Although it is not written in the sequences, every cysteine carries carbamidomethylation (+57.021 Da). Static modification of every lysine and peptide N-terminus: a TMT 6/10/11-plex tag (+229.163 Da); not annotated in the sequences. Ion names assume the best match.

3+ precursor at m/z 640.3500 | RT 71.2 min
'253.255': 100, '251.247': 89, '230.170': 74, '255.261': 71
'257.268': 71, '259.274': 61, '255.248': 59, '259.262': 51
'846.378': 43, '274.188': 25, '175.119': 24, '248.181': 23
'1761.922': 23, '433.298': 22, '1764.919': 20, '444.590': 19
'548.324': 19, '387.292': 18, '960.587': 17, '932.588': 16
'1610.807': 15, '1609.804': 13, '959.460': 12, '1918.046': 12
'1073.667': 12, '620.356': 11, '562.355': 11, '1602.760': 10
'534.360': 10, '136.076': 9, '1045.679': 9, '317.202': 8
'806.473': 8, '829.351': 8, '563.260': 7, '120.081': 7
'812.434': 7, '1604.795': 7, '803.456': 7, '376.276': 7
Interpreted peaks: [(175.119, "y1"), (274.188, "y2"), (563.260, "y4"), (846.378, "y7"), (959.460, "y8"), (317.202, "b1"), (960.587, "b5"), (1073.667, "b6"), (829.351, "y7-NH3"), (932.588, "a5"), (1045.679, "a6"), (230.170, "whole tag")]
Best hit: SASQKLPGECEVR, probability 99%
Molecular formula: C75[13C]8H141N21[15N]2O26S
Monoisotopic mass: 1918.0348 Da
Precursor mass error: -3.4 ppm
Matched intensity: 25%
Backbone bonds with an ion: 6 of 12
Protein's organism: Mytilus galloprovincialis
Observed mass: 1918.028 Da
Cleavage: one end was not made by the enzyme

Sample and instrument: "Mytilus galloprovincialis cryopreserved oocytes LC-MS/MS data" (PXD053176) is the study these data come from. Sample from Mytilus galloprovincialis. Sample conditions: material: oocytes; multiplexed conditions: seawater control, DMSO 1.5 M, ethylene glycol 1.5 M, each cryoprotectant with flash freezing or monitored slow freezing; fraction: 4. Cleaved with trypsin. These spectra were measured on LTQ Orbitrap Elite.